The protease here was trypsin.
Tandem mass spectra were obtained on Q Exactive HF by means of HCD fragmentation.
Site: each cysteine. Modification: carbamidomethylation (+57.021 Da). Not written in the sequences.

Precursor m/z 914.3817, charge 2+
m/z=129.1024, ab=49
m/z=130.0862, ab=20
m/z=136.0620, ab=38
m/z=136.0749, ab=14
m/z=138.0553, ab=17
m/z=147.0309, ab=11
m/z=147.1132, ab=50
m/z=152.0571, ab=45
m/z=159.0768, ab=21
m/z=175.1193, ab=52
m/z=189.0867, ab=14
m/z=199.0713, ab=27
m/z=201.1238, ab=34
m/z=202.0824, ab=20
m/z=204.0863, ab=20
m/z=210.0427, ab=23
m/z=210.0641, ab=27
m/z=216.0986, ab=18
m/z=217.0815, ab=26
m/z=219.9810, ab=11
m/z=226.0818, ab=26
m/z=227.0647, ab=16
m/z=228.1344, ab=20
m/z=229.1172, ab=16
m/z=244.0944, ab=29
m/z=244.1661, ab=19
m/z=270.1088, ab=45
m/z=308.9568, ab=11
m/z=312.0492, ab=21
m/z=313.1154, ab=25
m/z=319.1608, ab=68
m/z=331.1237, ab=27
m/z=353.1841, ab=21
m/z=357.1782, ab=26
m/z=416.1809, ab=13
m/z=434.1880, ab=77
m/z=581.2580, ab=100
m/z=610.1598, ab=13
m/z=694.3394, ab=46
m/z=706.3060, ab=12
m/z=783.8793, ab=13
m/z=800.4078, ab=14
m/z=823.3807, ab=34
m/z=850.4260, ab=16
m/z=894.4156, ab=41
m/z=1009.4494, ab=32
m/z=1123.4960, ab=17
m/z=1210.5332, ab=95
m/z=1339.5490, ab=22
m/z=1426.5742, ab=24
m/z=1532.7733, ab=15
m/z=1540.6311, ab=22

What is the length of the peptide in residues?
Residues: 17.

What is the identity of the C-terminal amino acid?
Lysine (K)

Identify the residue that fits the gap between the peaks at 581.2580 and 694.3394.
A difference of 113.0814 is observed; it matches leucine or isoleucine (L/I), residue mass 113.0841.

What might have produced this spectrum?
ASENSESNDAELFDGDK
Match confidence: firm

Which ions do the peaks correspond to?
y5: 581.2580
y11: 1210.5332
y4: 434.1880
y3: 319.1608
y1: 147.1132
y1-H2O: 129.1024
y6: 694.3394
b3-H2O: 270.1088
y8: 894.4156
y7: 823.3807
y9: 1009.4494
internal EN: 244.0944
internal SE-H2O: 199.0713
internal SEN: 331.1237
internal EN-H2O: 226.0818
internal SE: 217.0815
internal SEN-H2O: 313.1154
y13: 1426.5742
y14: 1540.6311
y12: 1339.5490
b2: 159.0768
internal NS: 202.0824
y1-NH3: 130.0862
internal EN-CO: 216.0986
y10: 1123.4960
internal SE-CO: 189.0867
y4-H2O: 416.1809